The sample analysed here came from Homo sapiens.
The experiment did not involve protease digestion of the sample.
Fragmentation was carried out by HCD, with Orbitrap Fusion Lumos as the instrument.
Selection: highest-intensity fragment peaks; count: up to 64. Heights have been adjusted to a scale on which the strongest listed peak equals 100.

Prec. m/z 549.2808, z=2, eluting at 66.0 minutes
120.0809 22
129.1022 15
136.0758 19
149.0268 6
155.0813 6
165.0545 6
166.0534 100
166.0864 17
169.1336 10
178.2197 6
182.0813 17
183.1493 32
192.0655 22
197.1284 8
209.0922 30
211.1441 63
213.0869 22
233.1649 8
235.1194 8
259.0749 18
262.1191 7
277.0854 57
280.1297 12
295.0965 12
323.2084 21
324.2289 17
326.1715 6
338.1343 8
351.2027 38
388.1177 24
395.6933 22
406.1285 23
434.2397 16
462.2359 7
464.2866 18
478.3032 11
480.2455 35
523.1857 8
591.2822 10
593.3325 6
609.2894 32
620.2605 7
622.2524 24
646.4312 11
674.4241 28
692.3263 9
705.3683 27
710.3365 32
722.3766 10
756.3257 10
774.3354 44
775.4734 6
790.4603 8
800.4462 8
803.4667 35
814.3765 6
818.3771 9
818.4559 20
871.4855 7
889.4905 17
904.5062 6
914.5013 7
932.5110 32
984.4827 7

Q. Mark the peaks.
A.
* 166.0534 = y1 +M(ox)
* 295.0965 = y2 +E
* 620.2605 = y5 +PVE
* 774.3354 = y7 +PG
* 211.1441 = b2 +LP
* 324.2289 = b3 +I
* 478.3032 = b5 +PG
* 674.4241 = b7 +PV
* 803.4667 = b8 +E
* 932.5110 = b9 +E
* 277.0854 = y2-18
* 406.1285 = y3-18
* 710.3365 = y7-64
* 756.3257 = y7-18
* 914.5013 = b9-18
* 183.1493 = a2
* 646.4312 = a7
* 775.4734 = a8
* 155.0813 = int PG
* 169.1336 = int PV-28
* 197.1284 = int PV
* 326.1715 = int PVE
* 351.2027 = int PGPV
* 480.2455 = int PGPVE
* 609.2894 = int PGPVEE

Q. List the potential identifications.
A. LPIPGPVEEM(ox) [99%]

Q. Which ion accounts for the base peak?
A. The peak at m/z 166.0534 belongs to y1, i.e. the last residue (M), charge 1+.

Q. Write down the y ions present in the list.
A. y1, y2, y5 and y7.

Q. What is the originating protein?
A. Signal transducer and activator of transcription 5A (STAT5A, P42229), residues 303 to 312 (not unique: other genes encoding it, 1).